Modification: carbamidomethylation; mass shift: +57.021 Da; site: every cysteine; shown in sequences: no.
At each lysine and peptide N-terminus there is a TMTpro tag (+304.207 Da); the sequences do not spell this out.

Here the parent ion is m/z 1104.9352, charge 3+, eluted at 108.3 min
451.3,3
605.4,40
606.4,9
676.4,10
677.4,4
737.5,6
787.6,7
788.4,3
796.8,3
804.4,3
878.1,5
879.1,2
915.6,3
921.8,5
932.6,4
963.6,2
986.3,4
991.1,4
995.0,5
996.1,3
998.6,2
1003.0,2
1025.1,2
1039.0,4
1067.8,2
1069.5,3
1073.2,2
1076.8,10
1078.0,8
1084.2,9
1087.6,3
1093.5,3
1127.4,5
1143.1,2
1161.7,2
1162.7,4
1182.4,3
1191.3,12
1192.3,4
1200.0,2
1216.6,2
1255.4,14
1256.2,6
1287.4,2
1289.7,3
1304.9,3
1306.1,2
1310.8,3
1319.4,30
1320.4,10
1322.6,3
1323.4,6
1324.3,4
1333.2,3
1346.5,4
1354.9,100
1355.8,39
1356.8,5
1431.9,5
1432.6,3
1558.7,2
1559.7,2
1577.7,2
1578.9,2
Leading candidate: KPQTVAASSIYSM[+15.9949]YTQQQAPGK (almost certain, 99%)
Mods: oxidation on M13 | Formula: C128[13C]21H241N31[15N]6O44S | Precursor error: -5.1 ppm | Intensity explained: 59% | Backbone bonds with an ion: 11 of 21 | Precursor neutral mass: 3311.784 Da | Stretches of unproven order: P2-V5, S8-Y11, S12-M13, T15-Q16, P20-G21
Fragment matches:
  451.3 y1
  605.4 y3
  676.4 y4
  804.4 y5
  932.6 y6
  1161.7 y8
  1558.7 y11
  737.5 b1
  1162.7 b5
  1304.9 b7
  878.1 b11^2+
  995.0 b13^2+
  1076.8 b14^2+
  1191.3 b16^2+
  1255.4 b17^2+
  1319.4 b18^2+
  1354.9 b19^2+
  1431.9 b21^2+
  606.4 y3 13C
  677.4 y4 13C
  1559.7 y11 13C

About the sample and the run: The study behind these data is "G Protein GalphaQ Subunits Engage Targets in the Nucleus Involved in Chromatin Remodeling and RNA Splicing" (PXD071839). Species: Homo sapiens. Sample conditions: strain: HEK293A; material: cells; extract: streptavidin pulldown of biotinylated proteins; multiplexed conditions: Galphaq(Q209L)-TurboID, Galphaq(wild type)-TurboID, TurboID-CaaX control. The digesting enzyme was trypsin. Instrument and fragmentation method: Orbitrap Fusion, CID. Fragment m/z values are accurate only to about 0.5.